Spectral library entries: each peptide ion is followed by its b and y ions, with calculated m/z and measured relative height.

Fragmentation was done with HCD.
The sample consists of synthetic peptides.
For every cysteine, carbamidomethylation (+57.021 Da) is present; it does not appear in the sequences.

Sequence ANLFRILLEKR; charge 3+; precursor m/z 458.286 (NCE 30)
175.119:14 = y1+
186.087:27 = b2+
273.174:4 = y4++
299.171:3 = b3+
301.674:3 = b5++
303.214:30 = y2+
329.716:1 = y5++
432.257:19 = y3+
464.309:12 = y7++
537.843:63 = y8++
545.341:31 = y4+
594.385:100 = y9++
602.341:6 = b5+
651.406:54 = y10++
658.425:7 = y5+
715.425:8 = b6+
771.509:5 = y6+
828.509:3 = b7+

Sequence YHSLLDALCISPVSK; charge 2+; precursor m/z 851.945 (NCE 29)
147.113:3 = y1+
234.145:16 = y2+
301.130:100 = b2+
333.213:2 = y3+
388.162:23 = b3+
430.266:36 = y4+
501.246:9 = b4+
517.298:25 = y5+
614.330:11 = b5+
630.382:6 = y6+
637.316:2 = b11++
729.357:7 = b6+
770.414:16 = y14++
790.413:14 = y7+
800.394:7 = b7+
903.497:8 = y8+
913.478:8 = b8+
974.534:15 = y9+
1073.508:5 = b9+
1089.561:22 = y10+
1186.593:4 = b10+
1202.645:17 = y11+
1273.625:5 = b11+
1315.729:11 = y12+
1402.761:37 = y13+
1469.746:1 = b13+

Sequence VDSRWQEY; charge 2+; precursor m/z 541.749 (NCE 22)
182.081:97 = y1+
215.103:42 = b2+
302.135:4 = b3+
311.124:16 = y2+
386.690:18 = b6++
439.182:3 = y3+
451.212:57 = b7++
458.236:18 = b4+
625.262:5 = y4+
644.315:15 = b5+
772.374:88 = b6+
781.363:7 = y5+
868.395:69 = y6+
901.416:100 = b7+
983.422:61 = y7+

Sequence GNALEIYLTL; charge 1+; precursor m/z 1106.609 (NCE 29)
172.072:11 = b2+
233.150:18 = y2+
243.109:44 = b3+
346.234:5 = y3+
356.193:33 = b4+
485.235:100 = b5+
509.297:10 = y4+
598.320:94 = b6+
622.381:8 = y5+
751.424:4 = y6+
761.383:82 = b7+
874.467:51 = b8+
975.515:30 = b9+

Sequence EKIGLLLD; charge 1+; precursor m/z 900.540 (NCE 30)
247.129:8 = y2+
258.145:48 = b2+
360.213:11 = y3+
371.229:100 = b3+
428.250:32 = b4+
541.334:58 = b5+
643.403:21 = y6+
654.419:62 = b6+
767.503:41 = b7+
771.497:8 = y7+